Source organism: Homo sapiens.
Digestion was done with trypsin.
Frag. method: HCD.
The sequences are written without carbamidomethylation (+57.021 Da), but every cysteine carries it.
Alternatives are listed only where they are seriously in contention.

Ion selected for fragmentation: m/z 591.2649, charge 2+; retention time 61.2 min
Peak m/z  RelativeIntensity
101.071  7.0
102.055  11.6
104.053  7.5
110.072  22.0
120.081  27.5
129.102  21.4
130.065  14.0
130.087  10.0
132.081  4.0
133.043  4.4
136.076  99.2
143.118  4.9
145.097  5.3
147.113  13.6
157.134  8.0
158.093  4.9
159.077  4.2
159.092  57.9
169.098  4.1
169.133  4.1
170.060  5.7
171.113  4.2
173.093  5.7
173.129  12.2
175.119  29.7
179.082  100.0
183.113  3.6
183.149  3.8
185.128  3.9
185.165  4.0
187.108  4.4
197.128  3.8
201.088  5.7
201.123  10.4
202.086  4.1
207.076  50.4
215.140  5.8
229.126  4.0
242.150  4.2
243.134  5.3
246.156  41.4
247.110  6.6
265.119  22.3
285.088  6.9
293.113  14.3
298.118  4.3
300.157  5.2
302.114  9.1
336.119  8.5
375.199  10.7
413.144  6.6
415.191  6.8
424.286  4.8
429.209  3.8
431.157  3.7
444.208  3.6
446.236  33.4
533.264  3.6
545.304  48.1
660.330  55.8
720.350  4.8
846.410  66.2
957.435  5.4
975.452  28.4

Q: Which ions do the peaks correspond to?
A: y1 (175.119), y2 (246.156), y3 (375.199), y4 (446.236), y5 (545.304), y6 (660.330), y7 (846.410), y8 (975.452), b1 (207.076), b2 (336.119), y1-NH3 (158.093), y4-NH3 (429.209), y7-NH3++ (415.191), y8-H2O (957.435), a1 (179.082), internal-VA-CO (143.118), internal-VA (171.113), internal-AE-CO (173.093), internal-AE (201.088), internal-VAE (300.157), internal-WD (302.114), internal-EWD-H2O (413.144), internal-EWD (431.157), immonium E (102.055), immonium Y (136.076), immonium W (159.092)

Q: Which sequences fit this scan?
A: (+43.01)-YEWDVAEAR (prob. 99%)

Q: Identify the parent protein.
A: Elongation factor 2 (EEF2, P13639), residues 639 to 647.

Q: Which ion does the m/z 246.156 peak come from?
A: The ion y2 gives the peak at m/z 246.156; it corresponds to the last 2 residues (AR), charge 1+.